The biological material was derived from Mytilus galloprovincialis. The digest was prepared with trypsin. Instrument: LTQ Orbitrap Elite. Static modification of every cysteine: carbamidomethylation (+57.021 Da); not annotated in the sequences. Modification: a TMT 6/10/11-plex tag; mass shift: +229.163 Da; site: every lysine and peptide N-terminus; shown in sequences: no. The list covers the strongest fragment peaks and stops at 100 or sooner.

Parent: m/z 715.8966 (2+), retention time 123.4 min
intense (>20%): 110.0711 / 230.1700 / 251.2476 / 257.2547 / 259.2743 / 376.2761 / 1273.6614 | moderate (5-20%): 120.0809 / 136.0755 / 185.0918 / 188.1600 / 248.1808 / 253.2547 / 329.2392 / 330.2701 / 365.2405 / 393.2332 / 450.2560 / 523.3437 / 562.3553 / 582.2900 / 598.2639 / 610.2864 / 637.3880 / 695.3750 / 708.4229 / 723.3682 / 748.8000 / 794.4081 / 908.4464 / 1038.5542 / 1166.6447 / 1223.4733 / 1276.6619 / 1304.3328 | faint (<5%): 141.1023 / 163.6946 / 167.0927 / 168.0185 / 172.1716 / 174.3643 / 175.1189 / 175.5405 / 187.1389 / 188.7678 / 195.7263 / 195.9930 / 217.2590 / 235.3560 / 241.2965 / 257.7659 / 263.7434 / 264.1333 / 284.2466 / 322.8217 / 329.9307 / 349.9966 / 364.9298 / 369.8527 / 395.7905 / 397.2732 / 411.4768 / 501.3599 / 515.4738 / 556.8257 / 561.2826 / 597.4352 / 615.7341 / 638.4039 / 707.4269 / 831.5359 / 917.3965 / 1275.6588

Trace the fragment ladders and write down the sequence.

The uncharged mass of the precursor at m/z 715.8966 (2+) is 1429.779 Da.

y ions read from the C-terminal end; the starting point is water plus a proton (19.018):
y1 376.2761: +357.2583 = K(+229.16)
y2 523.3437: +147.0676 = F
y3 637.3880: +114.0443 = N
y4 708.4229: +71.0349 = A
y? 1038.5542: +330.1313 = a stretch of undetermined residues
How far from the last y ion to MH+? 392.23 = Y with the terminal +229.16

Stepping through the b ions from the N-terminus, beginning from a proton (1.007):
b1 393.2332: +392.2259 = Y with the terminal +229.16
b2 450.2560: +57.0228 = G
b3 610.2864: +160.0304 = C(+57.02)
b4 723.3682: +113.0818 = L/I
b5 794.4081: +71.0399 = A
b6 908.4464: +114.0383 = N
Mass difference, last b ion to MH+ minus H2O: 504.33 = a gap that may be F + K(+229.16) (this step gives no order)

This spectrum was matched to YGCLANFK, which has a computed mass of 1429.779 Da. Telling L from I takes more than these masses.

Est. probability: 99%
Peak annotations: 120.0809 is immonium F, 136.0755 is immonium Y, 230.1700 is tag ion, 365.2405 is a1, 376.2761 is y1, 393.2332 is b1, 450.2560 is b2, 523.3437 is y2, 582.2900 is a3, 610.2864 is b3, 637.3880 is y3, 695.3750 is a4, 708.4229 is y4, 723.3682 is b4, 794.4081 is b5, 908.4464 is b6, 1038.5542 is y7